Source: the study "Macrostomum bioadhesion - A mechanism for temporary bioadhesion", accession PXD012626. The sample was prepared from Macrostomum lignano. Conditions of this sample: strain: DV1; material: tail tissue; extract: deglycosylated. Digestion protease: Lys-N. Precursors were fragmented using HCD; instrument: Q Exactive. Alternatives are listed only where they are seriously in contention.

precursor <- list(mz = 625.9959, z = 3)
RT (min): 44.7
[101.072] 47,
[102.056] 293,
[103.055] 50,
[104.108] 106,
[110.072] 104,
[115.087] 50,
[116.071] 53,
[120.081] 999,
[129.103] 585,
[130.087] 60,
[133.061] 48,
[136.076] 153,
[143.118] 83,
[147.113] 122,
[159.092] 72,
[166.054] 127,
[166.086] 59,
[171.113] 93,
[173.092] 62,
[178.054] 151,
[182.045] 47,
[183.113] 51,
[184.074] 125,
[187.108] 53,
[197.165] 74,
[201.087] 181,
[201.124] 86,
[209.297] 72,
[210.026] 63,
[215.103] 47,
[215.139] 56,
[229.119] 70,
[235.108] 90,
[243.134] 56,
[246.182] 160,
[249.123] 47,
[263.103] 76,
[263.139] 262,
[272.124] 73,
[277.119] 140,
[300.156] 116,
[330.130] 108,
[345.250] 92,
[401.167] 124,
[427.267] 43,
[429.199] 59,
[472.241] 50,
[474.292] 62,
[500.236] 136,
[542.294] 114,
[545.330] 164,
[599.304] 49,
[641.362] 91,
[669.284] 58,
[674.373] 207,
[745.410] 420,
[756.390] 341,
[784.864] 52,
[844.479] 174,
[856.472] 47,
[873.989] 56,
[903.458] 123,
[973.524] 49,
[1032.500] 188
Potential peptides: {"KQGIDVDFEVAEAEVVK": "high, 99%"}
Mods: none
Monoisotopic mass: 1874.9626 Da
Mass error: +1.8 ppm
Explained peaks:
101.07 → imm. Q
102.06 → imm. E
120.08 → imm. F
129.10 → y1-H2O
130.09 → y1-NH3
143.12 → int GI-CO
147.11 → y1
171.11 → int GI
173.09 → int AE-CO
187.11 → int DV-CO
201.09 → int AE
201.12 → int ID-CO
215.10 → int DV
229.12 → int ID
235.11 → int DF-CO
246.18 → y2
249.12 → int FE-CO
263.10 → int DF
263.14 → b5-NH3++
272.12 → int AEA
277.12 → int FE
300.16 → int EVA
330.13 → int DVD
345.25 → y3
401.17 → int AEAE
427.27 → b4
429.20 → int EVAE
474.29 → y4
542.29 → b5
545.33 → y5
641.36 → b6
674.37 → y6
745.41 → y7
756.39 → b7
844.48 → y8
903.46 → b8
973.52 → y9
1032.50 → b9